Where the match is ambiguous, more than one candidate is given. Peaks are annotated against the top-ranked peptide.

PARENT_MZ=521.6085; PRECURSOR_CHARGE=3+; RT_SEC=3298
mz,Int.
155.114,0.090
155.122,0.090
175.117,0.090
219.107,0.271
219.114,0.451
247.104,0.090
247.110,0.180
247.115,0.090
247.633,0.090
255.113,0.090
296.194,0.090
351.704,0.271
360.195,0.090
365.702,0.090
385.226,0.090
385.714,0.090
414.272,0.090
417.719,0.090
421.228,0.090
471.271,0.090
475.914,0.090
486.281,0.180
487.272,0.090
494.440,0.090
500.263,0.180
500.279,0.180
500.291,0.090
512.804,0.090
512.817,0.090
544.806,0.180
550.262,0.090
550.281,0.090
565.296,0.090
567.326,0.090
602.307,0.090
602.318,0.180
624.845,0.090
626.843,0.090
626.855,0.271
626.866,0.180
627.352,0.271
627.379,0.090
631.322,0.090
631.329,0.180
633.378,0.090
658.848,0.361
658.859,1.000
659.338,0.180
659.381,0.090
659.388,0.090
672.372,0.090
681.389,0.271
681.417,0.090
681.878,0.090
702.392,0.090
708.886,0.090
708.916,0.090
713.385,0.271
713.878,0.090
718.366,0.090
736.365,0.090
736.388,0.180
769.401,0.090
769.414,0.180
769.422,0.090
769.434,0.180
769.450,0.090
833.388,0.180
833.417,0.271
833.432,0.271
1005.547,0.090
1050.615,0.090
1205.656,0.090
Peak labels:
175.117  y1 +R
421.228  y3 +M(+15.99)V
550.262  y4 +E
736.365  y6 +SV
833.417  y7 +P
544.806  y9++ +RV
602.307  y10++ +D
658.848  y11++ +I
247.110  b2 +M(+15.99)V
360.195  b3 +I
631.322  b5 +DR
365.702  b6++ +V
718.366  y6-H2O
769.422  y7-CH4SO
626.855  y11-CH4SO++
296.194  b3-CH4SO
567.326  b5-CH4SO
219.114  a2
627.352  y11-CH4SO++ iso1
Peptide candidates:
* M(+15.99)VIDRVPSVEM(+15.99)VR (99%)
Modifications: oxidation on M1 and oxidation on M11 | Precursor error: +5.1 ppm | Protein: Glutamate-1-semialdehyde 2,1-aminomutase, chloroplastic (GSA, Q39566) | Protein positions: 136-148 | Order taken from the database: M1-V2, S8-V9, M11-V12

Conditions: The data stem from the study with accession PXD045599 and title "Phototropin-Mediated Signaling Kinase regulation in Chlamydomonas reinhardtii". The sample derives from Chlamydomonas reinhardtii. Enzymatic digestion was performed using trypsin. Note that the instrument was TripleTOF 5600.